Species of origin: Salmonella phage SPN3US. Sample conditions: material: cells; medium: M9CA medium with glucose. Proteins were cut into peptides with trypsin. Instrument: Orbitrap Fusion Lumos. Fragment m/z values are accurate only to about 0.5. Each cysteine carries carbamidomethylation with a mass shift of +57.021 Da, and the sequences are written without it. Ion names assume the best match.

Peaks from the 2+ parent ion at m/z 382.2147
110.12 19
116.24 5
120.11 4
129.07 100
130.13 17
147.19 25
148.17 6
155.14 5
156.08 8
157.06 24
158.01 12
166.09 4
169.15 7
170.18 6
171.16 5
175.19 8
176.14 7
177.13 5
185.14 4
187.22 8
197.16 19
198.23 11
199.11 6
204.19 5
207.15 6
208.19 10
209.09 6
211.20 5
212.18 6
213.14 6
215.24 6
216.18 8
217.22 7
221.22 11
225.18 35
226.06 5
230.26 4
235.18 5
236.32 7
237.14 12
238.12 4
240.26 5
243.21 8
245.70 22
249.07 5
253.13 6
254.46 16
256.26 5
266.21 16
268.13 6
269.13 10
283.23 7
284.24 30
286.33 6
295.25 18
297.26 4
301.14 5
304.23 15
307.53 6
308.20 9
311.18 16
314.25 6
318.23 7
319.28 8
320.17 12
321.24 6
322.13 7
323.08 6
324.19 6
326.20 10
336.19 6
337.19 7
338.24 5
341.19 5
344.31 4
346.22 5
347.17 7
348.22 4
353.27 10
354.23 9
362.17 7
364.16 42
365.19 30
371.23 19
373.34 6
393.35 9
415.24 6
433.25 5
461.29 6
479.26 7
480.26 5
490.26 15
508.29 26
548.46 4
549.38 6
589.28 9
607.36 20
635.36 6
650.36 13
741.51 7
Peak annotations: 147.19 [y1 +K], 284.24 [y2 +H], 371.23 [y3 +S], 508.29 [y4 +H], 607.36 [y5 +V], 304.23 [y5²⁺], 157.06 [b2 +GV], 256.26 [b3 +V], 393.35 [b4 +H], 266.21 [y2-H2O], 490.26 [y4-H2O], 129.07 [a2], 110.12 [Imm-H]
ID: GVVHSHK - almost certain, 99%
Modifications: none | Elemental formula: C33H54N12O9 | Calculated monoisotopic mass: 762.4137 Da | Precursor mass error: +1.5 ppm | Matched intensity: 31% | Observed mass: 762.415 Da